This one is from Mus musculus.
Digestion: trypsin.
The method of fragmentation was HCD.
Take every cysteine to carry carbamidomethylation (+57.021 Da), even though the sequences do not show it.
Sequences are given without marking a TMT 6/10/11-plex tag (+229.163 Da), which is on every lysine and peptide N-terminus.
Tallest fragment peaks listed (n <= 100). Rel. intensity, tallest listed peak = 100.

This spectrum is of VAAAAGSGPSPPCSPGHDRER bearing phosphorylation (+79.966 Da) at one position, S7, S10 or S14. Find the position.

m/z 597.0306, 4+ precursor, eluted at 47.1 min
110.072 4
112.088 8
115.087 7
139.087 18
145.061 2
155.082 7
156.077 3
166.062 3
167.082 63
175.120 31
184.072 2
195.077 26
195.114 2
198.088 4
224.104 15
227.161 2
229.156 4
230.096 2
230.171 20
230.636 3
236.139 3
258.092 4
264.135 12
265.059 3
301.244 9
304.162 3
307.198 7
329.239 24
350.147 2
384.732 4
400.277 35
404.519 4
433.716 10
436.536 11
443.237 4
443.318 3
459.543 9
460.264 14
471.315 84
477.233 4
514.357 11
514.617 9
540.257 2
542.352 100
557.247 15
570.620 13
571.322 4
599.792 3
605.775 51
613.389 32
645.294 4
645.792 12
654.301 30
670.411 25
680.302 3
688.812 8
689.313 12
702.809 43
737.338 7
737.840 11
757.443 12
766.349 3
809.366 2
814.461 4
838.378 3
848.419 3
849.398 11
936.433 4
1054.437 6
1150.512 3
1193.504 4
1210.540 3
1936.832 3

Agreement with b7 at 757.443 and b8 at 814.461 is found for S10 but not for S7. For y9++ at 557.247, y10++ at 605.775 and y11++ at 654.301, S10 gives a match and placement on S14 gives none. The modified site is S10, giving VAAAAGSGPS(+79.97)PPCSPGHDRER.

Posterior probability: 99%
Explained peaks: 110.072 [immonium H]; 112.088 [immonium R-NH3]; 145.061 [internal GS]; 155.082 [internal GP]; 175.120 [y1]; 195.114 [internal PP]; 230.096 [internal PC-CO]; 230.171 [intact tag]; 230.636 [y3++]; 258.092 [internal PC]; 265.059 [internal PS(+79.97)]; 301.244 [a1]; 304.162 [y2]; 329.239 [b1]; 400.277 [b2]; 433.716 [y7++]; 436.536 [y11+++]; 443.237 [y3-NH3]; 443.318 [a3]; 460.264 [y3]; 471.315 [b3]; 477.233 [y8++]; 514.357 [a4]; 542.352 [b4]; 557.247 [y9++]; 605.775 [y10++]; 613.389 [b5]; 645.294 [y11-H2O++]; 645.792 [y11-NH3++]; 654.301 [y11++]; 670.411 [b6]; 688.812 [y12-H3PO4++]; 689.313 [y12-H3PO4++ isotope]; 737.338 [y13-H3PO4++]; 737.840 [y13-H3PO4++ isotope]; 757.443 [b7]; 809.366 [y15-H3PO4++]; 814.461 [b8]; 848.419 [y7-H2O]; 849.398 [y7-NH3]; 936.433 [y8-NH3]; 1193.504 [y10-NH3]; 1210.540 [y10]